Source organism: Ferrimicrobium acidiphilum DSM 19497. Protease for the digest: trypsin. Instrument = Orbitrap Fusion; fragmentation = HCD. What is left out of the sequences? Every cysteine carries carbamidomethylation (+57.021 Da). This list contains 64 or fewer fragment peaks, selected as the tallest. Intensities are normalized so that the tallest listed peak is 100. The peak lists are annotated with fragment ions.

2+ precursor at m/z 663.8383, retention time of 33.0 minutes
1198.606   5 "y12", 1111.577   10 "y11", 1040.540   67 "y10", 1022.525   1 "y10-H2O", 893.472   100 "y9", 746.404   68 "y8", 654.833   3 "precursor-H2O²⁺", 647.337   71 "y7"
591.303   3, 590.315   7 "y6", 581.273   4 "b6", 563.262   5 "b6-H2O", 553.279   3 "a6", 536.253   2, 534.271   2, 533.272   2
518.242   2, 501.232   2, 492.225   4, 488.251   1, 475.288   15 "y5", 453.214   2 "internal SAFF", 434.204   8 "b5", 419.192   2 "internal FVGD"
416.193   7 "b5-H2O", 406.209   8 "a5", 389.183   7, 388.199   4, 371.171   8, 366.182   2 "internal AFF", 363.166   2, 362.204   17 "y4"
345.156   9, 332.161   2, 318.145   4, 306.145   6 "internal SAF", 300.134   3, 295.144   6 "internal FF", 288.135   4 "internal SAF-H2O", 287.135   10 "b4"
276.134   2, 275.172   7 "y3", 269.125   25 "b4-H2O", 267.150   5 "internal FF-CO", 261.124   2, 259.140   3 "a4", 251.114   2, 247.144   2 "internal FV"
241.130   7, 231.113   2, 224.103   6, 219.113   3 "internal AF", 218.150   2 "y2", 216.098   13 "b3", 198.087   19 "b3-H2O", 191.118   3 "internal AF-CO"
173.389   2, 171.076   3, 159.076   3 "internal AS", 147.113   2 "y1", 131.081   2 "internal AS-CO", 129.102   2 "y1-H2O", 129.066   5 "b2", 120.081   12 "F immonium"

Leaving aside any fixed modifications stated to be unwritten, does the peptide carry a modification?
None.

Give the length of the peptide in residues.
14 amino acid residues.

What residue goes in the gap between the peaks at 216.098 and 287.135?
The gap equals 71.037 and corresponds to alanine (A), which has a residue mass of 71.037.

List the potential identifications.
GASAFFVGDISGAK
Confidence: firm, 99%